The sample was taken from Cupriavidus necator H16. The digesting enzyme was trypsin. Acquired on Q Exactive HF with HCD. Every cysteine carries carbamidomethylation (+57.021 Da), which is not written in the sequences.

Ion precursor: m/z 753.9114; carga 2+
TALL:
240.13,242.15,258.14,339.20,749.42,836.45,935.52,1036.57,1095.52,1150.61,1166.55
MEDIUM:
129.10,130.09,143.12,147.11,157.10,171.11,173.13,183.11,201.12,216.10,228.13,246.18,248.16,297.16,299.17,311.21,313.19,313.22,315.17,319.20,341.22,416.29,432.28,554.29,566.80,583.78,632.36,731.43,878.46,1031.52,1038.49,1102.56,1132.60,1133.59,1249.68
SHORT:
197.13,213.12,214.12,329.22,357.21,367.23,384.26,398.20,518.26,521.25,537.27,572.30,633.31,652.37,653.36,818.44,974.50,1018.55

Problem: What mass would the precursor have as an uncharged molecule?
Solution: The expression (m/z − 1.00728) × 2 evaluates to 1505.808 Da.

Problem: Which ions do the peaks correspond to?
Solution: {"y1 +K": 147.11, "y2 +T": 248.16, "y3 +A": 319.20, "y4 +L": 432.28, "y6 +GY": 652.37, "y7 +P": 749.42, "y8 +S": 836.45, "y9 +V": 935.52, "y10 +T": 1036.57, "y11 +N": 1150.61, "y12 +V": 1249.68, "b2 +GV": 157.10, "b3 +T": 258.14, "b4 +V": 357.21, "b6 +NT": 572.30, "y1-NH3": 130.09, "y8-H2O": 818.44, "y10-H2O": 1018.55, "y11-H2O": 1132.60, "y11-NH3": 1133.59, "y11-H2O^2+": 566.80, "b3-H2O": 240.13, "b4-H2O": 339.20, "b6-H2O": 554.29, "b7-H2O": 653.36, "a2": 129.10, "a4": 329.22, "int(VT-CO)": 173.13, "int(VT-H2O)": 183.11, "int(VT)": 201.12, "int(VN)": 214.12, "int(NT)": 216.10, "int(TVN-H2O)": 297.16, "int(TVN)": 315.17}

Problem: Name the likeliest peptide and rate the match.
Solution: GVTVNTVSPGYLATK - 99%
Probable second peptide in the scan: IGAVAGCM[Oxidation]VTDGLVK/2 at m/z 753.89, with b2 171.11, b3 242.15, y2 246.18, b4 341.22, y4 416.29, y6 632.36, y7 731.43, y8 878.46, y10 1095.52, y11 1166.55